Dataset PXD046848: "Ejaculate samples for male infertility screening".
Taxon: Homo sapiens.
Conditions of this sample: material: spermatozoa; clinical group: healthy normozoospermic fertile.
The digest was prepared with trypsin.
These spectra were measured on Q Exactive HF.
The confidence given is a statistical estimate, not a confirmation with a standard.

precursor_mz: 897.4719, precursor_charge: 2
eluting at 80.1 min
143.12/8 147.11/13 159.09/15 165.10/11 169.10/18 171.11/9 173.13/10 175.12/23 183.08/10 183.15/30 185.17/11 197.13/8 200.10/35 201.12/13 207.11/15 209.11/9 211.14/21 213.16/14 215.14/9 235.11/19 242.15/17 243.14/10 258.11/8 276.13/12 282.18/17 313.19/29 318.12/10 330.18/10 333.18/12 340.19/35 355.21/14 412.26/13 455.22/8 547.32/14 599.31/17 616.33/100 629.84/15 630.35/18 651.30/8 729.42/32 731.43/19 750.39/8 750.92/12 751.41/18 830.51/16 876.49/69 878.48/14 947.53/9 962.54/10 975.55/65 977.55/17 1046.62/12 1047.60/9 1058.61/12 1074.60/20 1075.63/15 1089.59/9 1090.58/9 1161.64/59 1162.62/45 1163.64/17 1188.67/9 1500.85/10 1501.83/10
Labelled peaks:
m/z 147.11: y_1
m/z 333.18: y_3
m/z 547.32: y_5
m/z 731.43: y_7
m/z 830.51: y_8
m/z 1058.61: y_10
m/z 235.11: b_2
m/z 330.18: b_3-H2O
m/z 207.11: a_2
m/z 159.09: imm W
Top candidate: FSLSDWDIVLATIGEK [90%]
Mods: none
Molecular formula: C83H128N18O26
Calculated mass: 1792.9247 Da
Mass error: +2.5 ppm
Intensity explained: 12%
Backbone bonds with an ion: 7 of 15
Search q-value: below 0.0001
Measured neutral mass: 1792.929 Da
Order not fixed by the main ion series: F1-S2, L3-W6, D7-I8, L10-A11, T12-I13, G14-E15
Looks chimeric with: AQLVVIAHDVDPIELVVFLPALC(cam)R (3+), giving y_1 175.12, b_2 200.10, b_3 313.19, b_4 412.26, b_9 947.53, y_8 975.55